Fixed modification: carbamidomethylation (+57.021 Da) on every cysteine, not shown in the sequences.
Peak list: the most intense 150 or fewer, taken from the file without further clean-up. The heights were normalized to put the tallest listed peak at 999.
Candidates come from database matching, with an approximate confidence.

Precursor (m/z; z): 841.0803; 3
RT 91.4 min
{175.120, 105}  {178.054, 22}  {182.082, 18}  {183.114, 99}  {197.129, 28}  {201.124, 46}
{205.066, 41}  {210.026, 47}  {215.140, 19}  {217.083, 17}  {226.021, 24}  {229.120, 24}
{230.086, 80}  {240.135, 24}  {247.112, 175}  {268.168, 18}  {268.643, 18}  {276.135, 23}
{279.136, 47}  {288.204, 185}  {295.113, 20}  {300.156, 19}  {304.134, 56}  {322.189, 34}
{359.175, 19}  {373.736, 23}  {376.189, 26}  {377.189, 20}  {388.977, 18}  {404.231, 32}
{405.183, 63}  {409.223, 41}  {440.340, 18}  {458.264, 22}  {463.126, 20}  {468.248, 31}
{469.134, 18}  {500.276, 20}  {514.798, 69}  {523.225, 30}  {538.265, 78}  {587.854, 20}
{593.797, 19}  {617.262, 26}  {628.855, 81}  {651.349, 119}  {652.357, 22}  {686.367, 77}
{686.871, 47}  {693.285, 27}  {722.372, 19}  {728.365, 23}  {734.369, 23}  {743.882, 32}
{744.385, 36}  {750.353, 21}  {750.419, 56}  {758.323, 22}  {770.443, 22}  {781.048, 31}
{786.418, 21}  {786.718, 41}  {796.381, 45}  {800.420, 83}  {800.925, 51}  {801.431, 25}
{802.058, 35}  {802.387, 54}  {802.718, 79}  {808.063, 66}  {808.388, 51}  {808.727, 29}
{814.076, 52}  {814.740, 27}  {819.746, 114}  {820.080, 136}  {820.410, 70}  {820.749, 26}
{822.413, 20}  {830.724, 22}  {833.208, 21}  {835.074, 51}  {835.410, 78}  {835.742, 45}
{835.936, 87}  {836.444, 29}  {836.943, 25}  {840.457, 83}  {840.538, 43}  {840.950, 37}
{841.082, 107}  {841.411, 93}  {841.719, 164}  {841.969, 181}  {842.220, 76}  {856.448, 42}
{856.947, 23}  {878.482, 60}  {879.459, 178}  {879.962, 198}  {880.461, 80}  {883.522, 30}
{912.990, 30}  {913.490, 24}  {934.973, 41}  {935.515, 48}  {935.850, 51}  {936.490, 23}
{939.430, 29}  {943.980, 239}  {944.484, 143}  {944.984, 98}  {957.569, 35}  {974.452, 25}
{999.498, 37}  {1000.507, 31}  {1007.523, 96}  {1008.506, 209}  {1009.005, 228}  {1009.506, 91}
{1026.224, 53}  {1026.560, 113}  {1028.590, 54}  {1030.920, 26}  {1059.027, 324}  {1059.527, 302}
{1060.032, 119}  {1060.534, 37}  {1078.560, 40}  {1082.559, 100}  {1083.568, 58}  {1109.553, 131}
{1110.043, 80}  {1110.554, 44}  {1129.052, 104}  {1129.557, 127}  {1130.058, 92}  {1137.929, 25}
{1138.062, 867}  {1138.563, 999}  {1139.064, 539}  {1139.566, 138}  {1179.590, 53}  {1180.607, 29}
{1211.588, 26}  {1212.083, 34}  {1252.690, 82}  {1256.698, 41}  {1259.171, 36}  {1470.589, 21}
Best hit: VM[Oxidation]GTTEESAIDDLDEILNIRDR
Assignment confidence: 0.99
Modified residues: oxidation on M2
Theoretical neutral mass: 2520.2014 Da
Error: +7.0 ppm
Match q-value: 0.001
Precursor neutral mass: 2520.219 Da
Peak labels:
- y1 +R, 175.120
- y8, 1028.590
- y8(2+), 514.798
- y10 +LD, 1256.698
- y10(2+), 628.855
- y11(2+) +D, 686.367
- y12(2+) +D, 743.882
- y13(2+) +I, 800.420
- y14(2+) +A, 835.936
- y15(2+) +S, 879.459
- y16(2+) +E, 943.980
- y17(2+) +E, 1008.506
- y18(2+) +T, 1059.027
- y19(2+) +T, 1109.553
- y20(2+) +G, 1138.062
- y21(2+) +M[Oxidation], 1211.588
- b2 +VM[Oxidation], 247.112
- b3 +G, 304.134
- b4 +T, 405.183
- y16-H2O(2+), 934.973
- y17-H2O(2+), 999.498
- y20-H2O(2+), 1129.052
- b2-CH4SO, 183.114
- b3-CH4SO, 240.135
- b6-H2O, 617.262
- a4, 377.189
- parent-CH4SO(3+), 819.746
- parent-H2O(3+), 835.074
- parent(3+), 841.082
- int ID-CO, 201.124
- int M[Oxidation]G, 205.066
- int ES, 217.083
- int ID, 229.120
- int AID, 300.156
- y11(2+) 13C, 686.871
- y12(2+) 13C, 744.385
- y13(2+) 13C, 800.925
- y13(2+) 13C2, 801.431
- parent-CH4SO(3+) 13C, 820.080
- parent-CH4SO(3+) 13C2, 820.410
- parent-CH4SO(3+) 13C3, 820.749
- parent-H2O(3+) 13C, 835.410
- parent-H2O(3+) 13C2, 835.742
- y14(2+) 13C, 836.444
- y14(2+) 13C2, 836.943
- parent(3+) 13C, 841.411
- y15(2+) 13C, 879.962
- y15(2+) 13C2, 880.461
- y16(2+) 13C, 944.484
- y16(2+) 13C2, 944.984
- y17(2+) 13C, 1009.005
- y17(2+) 13C2, 1009.506
- y18(2+) 13C, 1059.527
- y18(2+) 13C2, 1060.032
- y18(2+) 13C3, 1060.534
- y20-H2O(2+) 13C, 1129.557
- y20-H2O(2+) 13C2, 1130.058
- y20(2+) 13C, 1138.563
- y20(2+) 13C2, 1139.064
- y20(2+) 13C3, 1139.566
- y21(2+) 13C, 1212.083

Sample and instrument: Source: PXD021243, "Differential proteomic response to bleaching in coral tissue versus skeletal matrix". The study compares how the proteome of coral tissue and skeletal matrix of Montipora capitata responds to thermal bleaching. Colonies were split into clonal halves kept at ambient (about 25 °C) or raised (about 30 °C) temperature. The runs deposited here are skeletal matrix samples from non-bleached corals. The sample: organism: Montipora capitata; material: skeletal matrix; treatment: non-bleached. The peptides result from digestion with trypsin. Instrument used: Q Exactive. Fragmentation used: HCD.